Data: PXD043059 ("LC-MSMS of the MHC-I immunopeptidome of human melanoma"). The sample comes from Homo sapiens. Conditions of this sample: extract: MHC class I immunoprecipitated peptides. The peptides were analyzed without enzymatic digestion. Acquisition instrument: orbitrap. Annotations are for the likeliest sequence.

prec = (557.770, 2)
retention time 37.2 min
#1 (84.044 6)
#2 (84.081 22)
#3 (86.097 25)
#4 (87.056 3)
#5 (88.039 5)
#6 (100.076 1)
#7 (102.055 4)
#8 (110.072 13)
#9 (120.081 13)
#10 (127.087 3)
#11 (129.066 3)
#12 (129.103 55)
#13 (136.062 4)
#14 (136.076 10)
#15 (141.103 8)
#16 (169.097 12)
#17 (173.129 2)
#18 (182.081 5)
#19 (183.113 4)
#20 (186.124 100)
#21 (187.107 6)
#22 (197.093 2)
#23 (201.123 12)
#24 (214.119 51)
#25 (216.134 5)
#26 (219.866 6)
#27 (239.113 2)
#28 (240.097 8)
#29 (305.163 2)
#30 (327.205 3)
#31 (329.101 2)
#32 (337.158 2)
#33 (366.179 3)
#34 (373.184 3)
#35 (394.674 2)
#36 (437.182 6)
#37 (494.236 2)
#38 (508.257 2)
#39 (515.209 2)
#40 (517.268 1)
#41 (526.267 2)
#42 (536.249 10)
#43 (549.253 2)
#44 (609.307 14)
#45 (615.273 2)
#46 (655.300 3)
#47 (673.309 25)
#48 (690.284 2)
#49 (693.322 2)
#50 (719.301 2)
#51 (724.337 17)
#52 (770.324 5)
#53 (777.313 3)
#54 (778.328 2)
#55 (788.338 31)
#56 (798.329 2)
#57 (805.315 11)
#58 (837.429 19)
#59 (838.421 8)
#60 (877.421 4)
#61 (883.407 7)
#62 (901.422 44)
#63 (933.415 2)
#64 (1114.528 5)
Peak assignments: y3 +RDM[+15.9949] at 437.18 | y4 +V at 536.25 | y5 +H at 673.31 | y5(2+) at 337.16 | y6 +D at 788.34 | y6(2+) at 394.67 | y7 +I at 901.42 | b2 +NV at 214.12 | b3 +I at 327.21 | y1-64 at 102.06 | y3-64 at 373.18 | y5-64 at 609.31 | y5-18 at 655.30 | y6-64 at 724.34 | y6-18 at 770.32 | y7-64 at 837.43 | y7-18 at 883.41 | b2-17 at 197.09 | a1 at 87.06 | a2 at 186.12 | prec-17(2+) at 549.25 | prec at 1114.53 | internal-IDH at 366.18 | L/I immonium at 86.10 | D immonium at 88.04 | H immonium at 110.07
Ranking:
1) NVIDHVRDM[+15.9949] (firm, 99%)
Formula: C45H75N15O16S | Share of listed intensity explained: 63% | Bonds covered: 5 of 8 | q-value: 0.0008 | Protein: Anaphase-promoting complex subunit 7 (ANAPC7, Q9UJX3) | Organism: Homo sapiens | Order not shown by the fragments: N1-V2, R7-M9